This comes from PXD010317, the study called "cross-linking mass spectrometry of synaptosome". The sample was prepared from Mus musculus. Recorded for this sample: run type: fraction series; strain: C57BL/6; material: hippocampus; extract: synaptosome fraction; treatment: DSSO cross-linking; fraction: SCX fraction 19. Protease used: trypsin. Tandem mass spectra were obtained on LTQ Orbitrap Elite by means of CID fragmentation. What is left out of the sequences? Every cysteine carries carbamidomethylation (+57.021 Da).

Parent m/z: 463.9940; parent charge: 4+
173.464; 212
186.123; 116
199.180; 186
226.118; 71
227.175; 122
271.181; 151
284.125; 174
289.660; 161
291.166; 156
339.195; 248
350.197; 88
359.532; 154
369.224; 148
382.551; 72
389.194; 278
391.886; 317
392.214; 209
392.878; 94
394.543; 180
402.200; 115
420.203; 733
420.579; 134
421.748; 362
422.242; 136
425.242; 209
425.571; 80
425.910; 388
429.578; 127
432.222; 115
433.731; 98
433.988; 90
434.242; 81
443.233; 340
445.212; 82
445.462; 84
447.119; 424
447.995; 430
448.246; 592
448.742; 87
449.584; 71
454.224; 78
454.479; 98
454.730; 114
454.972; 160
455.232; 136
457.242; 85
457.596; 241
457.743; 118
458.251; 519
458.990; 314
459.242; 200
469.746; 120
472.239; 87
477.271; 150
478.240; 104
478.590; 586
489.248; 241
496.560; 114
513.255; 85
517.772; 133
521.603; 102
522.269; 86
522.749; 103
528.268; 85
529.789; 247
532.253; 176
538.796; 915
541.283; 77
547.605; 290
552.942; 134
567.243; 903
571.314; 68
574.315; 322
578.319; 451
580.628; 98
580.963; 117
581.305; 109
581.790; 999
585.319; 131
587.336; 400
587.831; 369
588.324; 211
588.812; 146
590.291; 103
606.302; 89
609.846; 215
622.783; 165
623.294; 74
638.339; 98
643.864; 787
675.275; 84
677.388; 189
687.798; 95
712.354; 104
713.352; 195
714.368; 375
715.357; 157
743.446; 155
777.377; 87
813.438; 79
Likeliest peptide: LVERGSPHSLPLM(ox)ESGK
Probability: 0.95
Competing matches: none found
Molecular formula: C79H133N23O26S | Calculated monoisotopic mass: 1851.9513 Da | Precursor error: -2.4 ppm | Explained intensity: 38% | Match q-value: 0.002
Fragment ions:
291.17: y3
420.20: y4
567.24: y5
284.13: y5++
777.38: y7
389.19: y7++
489.25: y9++
606.30: y11++
547.61: y15+++
580.63: y16+++
538.80: b10++
359.53: b10+++
391.89: b11+++
643.86: b12++
429.58: b12+++
478.59: b13+++
521.60: b14+++
186.12: y2-H2O
402.20: y4-H2O
529.79: b10-H2O++
578.32: b11-H2O++
448.00: prec-CH4SO++++
448.25: prec-CH4SO++++ isotope
580.96: y16+++ isotope